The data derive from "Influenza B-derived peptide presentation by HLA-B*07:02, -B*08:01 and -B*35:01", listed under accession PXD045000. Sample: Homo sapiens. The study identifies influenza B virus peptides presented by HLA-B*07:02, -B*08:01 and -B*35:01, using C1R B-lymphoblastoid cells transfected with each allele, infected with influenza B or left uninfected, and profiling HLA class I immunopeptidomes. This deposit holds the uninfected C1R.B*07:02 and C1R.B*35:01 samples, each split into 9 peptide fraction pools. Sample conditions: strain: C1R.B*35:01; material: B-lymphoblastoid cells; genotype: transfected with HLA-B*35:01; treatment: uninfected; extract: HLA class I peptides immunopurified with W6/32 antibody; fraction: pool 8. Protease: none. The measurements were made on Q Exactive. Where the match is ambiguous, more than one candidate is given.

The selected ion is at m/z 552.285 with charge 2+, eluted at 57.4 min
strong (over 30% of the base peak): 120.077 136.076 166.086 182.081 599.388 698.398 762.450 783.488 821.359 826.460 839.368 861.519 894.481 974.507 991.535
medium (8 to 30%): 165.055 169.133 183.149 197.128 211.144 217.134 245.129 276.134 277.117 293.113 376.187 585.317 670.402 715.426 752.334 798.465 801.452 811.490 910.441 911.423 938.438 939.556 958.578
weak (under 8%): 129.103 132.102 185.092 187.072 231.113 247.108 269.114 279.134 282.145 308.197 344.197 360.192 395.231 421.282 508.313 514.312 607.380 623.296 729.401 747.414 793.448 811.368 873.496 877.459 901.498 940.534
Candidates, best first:
  SPPIIVGEEY [0.90]
Modified residues: none
Matched intensity: 10%
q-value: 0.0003
Protein's organism: Homo sapiens
Annotated peaks:
ion	m/z
immonium Y	136.076
y1+	182.081
b2+	185.092
b3+	282.145
y2-H2O+	293.113
b4+	395.231
b5+	508.313
b6+	607.380
b8+	793.448
Likely co-fragmented peptide: IPFRPSIQF, charge 2, m/z 552.82; its peaks: y1+ 166.086, b2+ 211.144, b4+ 514.312, b6+ 698.398, y6+ 747.414, y7+ 894.481, y8+ 991.535